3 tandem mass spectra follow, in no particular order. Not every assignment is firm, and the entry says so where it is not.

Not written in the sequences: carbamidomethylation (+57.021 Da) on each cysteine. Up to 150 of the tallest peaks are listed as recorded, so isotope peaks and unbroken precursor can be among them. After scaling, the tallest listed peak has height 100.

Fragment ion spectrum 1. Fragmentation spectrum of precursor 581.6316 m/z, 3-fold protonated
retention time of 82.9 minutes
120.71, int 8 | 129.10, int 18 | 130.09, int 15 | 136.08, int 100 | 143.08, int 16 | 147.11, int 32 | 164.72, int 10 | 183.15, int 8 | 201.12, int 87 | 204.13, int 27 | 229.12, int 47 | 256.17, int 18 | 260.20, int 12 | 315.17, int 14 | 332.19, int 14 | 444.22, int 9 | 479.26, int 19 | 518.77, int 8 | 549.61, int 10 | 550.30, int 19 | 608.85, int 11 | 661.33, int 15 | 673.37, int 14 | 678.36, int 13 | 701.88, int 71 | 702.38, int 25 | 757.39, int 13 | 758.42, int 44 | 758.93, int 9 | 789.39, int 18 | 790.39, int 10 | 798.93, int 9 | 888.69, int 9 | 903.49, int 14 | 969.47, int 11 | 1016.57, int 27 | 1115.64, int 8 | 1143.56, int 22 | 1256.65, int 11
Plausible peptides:
1) AALLNQYYQQAFQGK: very high
Theoretical neutral mass: 1741.8788 Da
Share of listed intensity explained: 44%
Bond coverage: 9 of 14
Observed mass: 1741.873 Da
Explained peaks: 147.11 = y1, 204.13 = y2, 332.19 = y3, 479.26 = y4, 550.30 = y5, 678.36 = y6, 969.47 = y8, 143.08 = b2, 256.17 = b3, 129.10 = y1-H2O, 130.09 = y1-NH3, 315.17 = y3-NH3, 661.33 = y6-NH3, 789.39 = y7-NH3, 757.39 = b7-NH3, 136.08 = Imm-Y, 790.39 = y7-NH3 iso1

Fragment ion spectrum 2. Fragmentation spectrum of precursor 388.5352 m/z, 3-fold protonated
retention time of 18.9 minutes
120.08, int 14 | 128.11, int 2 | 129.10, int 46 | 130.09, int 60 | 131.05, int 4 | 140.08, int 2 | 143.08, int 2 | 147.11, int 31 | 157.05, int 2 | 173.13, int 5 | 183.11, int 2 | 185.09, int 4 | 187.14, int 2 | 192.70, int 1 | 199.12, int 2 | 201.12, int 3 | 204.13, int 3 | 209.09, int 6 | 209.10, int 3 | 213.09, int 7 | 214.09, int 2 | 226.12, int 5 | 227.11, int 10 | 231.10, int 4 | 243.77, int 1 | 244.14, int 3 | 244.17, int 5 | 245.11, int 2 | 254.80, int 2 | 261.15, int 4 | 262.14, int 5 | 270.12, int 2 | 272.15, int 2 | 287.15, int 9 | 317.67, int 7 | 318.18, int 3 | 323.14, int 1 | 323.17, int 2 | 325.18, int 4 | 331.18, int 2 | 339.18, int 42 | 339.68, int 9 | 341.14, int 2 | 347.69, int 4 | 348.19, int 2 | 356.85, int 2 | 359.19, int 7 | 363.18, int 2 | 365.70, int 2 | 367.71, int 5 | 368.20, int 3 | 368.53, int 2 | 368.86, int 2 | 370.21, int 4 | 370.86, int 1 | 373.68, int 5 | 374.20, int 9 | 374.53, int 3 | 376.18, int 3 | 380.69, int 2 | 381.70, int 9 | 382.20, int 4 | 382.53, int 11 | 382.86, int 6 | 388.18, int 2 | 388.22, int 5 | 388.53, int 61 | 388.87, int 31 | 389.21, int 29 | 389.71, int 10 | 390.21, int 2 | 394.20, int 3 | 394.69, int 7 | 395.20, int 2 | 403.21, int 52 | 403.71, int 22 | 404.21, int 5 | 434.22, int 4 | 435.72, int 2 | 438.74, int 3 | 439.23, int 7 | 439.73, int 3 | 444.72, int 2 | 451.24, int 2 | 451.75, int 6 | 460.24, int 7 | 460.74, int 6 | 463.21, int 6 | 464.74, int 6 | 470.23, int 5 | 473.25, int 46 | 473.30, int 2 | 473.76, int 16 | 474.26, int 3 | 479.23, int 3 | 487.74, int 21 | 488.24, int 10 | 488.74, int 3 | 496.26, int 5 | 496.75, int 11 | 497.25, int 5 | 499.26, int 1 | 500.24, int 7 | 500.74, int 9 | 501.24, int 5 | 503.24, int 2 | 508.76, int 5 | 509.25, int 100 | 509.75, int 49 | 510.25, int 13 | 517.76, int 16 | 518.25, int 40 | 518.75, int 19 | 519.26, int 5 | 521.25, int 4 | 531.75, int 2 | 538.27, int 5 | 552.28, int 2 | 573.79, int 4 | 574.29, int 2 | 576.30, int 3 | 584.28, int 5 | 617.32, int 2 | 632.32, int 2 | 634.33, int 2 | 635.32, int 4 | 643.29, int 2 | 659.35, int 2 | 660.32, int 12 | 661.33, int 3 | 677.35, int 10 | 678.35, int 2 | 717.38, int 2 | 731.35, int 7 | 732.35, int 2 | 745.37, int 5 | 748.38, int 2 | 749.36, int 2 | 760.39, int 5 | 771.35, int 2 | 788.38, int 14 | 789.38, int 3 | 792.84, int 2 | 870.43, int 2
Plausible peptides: unknown
Observed mass: 1162.584 Da

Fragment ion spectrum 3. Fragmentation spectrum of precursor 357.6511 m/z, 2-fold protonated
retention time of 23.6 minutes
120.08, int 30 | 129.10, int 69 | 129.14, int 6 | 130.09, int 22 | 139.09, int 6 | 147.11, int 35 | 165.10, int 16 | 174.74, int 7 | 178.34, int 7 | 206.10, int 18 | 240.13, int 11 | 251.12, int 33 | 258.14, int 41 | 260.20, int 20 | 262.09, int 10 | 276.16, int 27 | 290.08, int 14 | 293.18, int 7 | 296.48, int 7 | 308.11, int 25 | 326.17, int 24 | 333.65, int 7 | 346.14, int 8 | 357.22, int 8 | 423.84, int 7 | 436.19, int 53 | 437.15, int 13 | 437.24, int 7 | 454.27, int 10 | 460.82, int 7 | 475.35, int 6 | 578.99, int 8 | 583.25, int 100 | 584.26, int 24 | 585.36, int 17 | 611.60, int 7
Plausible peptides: no peptide assigned
Observed mass: 713.288 Da

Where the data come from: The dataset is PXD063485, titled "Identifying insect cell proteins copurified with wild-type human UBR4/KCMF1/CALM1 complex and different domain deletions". The sample was prepared from Trichoplusia ni. Recorded for this sample: strain: High Five cells; material: purified recombinant human UBR4/KCMF1/CALM1 complex with copurified insect proteins; extract: HisTrap affinity and size-exclusion purification. Proteins were digested with trypsin. Run on Orbitrap Exploris 480, fragmented with HCD.